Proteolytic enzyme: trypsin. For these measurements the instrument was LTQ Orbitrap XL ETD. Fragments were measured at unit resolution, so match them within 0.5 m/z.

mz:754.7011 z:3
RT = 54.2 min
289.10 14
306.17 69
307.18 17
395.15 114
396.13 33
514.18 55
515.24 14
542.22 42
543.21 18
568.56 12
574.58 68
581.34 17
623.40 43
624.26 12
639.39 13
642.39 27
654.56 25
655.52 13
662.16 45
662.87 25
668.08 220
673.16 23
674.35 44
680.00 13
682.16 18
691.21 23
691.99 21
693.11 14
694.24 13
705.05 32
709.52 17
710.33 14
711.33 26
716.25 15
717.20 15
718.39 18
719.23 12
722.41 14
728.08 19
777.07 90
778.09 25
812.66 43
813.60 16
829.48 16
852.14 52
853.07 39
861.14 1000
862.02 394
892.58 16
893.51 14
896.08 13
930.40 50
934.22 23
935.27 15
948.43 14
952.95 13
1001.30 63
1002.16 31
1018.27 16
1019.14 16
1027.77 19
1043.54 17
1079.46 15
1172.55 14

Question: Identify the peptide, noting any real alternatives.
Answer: [Gln->pyro-Glu]-QPWFPAGSTGNEDHIPLEKR (confidence 99%)

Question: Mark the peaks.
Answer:
mz,ion
642.39,y5
654.56,y11²⁺
705.05,y12²⁺
777.07,y14²⁺
812.66,y15²⁺
861.14,y16²⁺
574.58,y16³⁺
395.15,b3
542.22,b4
514.18,a4
396.13,b3 isotope
543.21,b4 isotope